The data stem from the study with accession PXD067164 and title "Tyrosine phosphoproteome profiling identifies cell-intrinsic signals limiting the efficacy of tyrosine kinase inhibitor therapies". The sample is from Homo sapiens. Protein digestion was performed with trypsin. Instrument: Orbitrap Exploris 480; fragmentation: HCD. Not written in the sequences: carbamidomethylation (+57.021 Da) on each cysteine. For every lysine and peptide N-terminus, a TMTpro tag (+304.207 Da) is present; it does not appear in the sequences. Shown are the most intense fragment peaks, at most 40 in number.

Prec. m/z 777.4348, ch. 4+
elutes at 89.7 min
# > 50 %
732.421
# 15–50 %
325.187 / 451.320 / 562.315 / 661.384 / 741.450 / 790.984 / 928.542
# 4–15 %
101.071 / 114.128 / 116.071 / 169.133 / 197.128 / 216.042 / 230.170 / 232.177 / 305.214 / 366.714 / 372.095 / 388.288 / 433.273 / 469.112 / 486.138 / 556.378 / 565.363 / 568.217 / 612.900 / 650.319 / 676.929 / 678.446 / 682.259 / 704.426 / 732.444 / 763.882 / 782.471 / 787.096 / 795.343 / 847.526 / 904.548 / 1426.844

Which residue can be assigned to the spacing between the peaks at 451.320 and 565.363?
Between the peaks lies a gap of 114.043, matching asparagine (N), for which the residue mass is 114.043.

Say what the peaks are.
451.32 is y_1+ | 565.36 is y_2+ | 678.45 is y_3+ | 612.90 is y_5++ | 676.93 is y_6++ | 741.45 is y_7++ | 790.98 is y_8++ | 847.53 is y_9++ | 904.55 is y_10++ | 433.27 is b_1+ | 562.32 is b_2+ | 661.38 is b_3+ | 732.42 is b_4+ | 928.54 is b_6+ | 732.44 is y_7-H2O++ | 782.47 is y_8-NH3++ | 704.43 is a_4+ | 169.13 is internal-PV-CO | 197.13 is internal-PV | 325.19 is internal-PVQ | 372.10 is internal-QY(+79.97) | 486.14 is internal-QY(+79.97)N | 568.22 is internal-PVQY(+79.97) | 682.26 is internal-PVQY(+79.97)N | 795.34 is internal-PVQY(+79.97)NI | 101.07 is imm. Q | 216.04 is imm. Y(ph) | 305.21 is whole tag

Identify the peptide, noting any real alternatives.
QEVAPVQY(+79.97)NIVEQNKLNK
ID confidence: confident

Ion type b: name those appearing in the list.
b1, b2, b3, b4 and b6.

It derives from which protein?
Roundabout homolog 1 (ROBO1, Q9Y6N7), residues 1107 to 1124.

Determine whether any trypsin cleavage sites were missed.
Yes, 1; the enzyme did not cut after K15.

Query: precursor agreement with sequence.
Error +1.8 ppm vs. calculated m/z 777.4334.